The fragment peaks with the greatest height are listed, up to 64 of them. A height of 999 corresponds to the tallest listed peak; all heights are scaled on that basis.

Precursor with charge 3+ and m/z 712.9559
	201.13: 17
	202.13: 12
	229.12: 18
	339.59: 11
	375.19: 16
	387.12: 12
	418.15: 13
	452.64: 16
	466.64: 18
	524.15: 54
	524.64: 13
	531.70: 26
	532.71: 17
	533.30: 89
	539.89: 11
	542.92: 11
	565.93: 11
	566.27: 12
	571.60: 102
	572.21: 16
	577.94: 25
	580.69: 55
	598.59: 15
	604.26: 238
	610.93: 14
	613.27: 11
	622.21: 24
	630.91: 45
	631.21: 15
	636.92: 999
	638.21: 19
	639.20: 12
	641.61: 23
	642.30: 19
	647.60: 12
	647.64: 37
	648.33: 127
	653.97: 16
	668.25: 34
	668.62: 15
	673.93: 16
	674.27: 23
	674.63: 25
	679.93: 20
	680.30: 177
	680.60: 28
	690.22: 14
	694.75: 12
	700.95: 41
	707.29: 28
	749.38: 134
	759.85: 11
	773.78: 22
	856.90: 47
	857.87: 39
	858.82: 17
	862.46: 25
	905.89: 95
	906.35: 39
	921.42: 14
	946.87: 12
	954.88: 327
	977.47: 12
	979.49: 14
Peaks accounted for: 201.13: a2; 229.12: b2; 375.19: y7++; 531.70: b9-H3PO4++; 533.30: y5; 580.69: b9++; 636.92: y16+++; 638.21: b10++; 648.33: y6; 679.93: y17+++; 680.30: parent-H3PO4+++; 694.75: b11++; 707.29: parent-NH3+++; 749.38: y7; 862.46: y8; 905.89: y16-H3PO4++; 906.35: y15++; 954.88: y16++; 977.47: y9
Top hit: VEPPHS(ph)S(ph)HEDLTDGLSTR
Reliability: good
Modifications: phosphorylation on S6 and phosphorylation on S7; Elemental formula: C82H131N25O38P2; Share of listed intensity explained: 65%; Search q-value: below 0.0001; Precursor neutral mass: 2135.846 Da; Order not shown by the fragments: P4-E9, G14-R18

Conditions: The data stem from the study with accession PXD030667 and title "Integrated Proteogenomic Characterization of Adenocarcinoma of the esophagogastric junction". The sample derives from Homo sapiens. Proteolytic enzyme: trypsin. Acquisition was done on autoflex.